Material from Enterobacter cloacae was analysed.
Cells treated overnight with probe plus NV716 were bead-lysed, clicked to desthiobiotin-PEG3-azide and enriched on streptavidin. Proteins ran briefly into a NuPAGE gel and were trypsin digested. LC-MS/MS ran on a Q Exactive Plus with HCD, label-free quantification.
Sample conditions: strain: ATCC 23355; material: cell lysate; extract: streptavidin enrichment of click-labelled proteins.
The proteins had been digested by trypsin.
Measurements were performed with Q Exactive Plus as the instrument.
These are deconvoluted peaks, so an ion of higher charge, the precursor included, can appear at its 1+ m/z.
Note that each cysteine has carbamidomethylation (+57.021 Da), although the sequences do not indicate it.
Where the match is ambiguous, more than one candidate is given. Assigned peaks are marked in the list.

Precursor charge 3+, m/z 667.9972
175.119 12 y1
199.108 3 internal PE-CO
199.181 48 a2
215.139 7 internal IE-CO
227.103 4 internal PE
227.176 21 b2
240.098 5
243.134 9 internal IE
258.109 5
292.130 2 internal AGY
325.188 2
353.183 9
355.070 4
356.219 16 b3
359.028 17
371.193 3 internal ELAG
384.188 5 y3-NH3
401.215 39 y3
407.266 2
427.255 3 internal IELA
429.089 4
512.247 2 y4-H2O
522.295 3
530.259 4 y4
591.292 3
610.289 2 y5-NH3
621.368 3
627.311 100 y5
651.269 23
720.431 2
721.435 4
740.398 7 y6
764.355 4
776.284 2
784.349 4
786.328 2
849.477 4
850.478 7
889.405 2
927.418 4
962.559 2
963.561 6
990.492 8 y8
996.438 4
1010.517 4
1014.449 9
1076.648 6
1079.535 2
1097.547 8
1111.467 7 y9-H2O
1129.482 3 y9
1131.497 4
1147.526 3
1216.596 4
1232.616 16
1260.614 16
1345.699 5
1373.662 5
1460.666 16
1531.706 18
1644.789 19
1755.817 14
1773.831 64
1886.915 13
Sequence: IIELAGYLDSYIPEPER, carrying an aluminium ion in place of three protons (+23.958 Da) at an undetermined site - highly likely
Precursor neutral mass: 2000.970 Da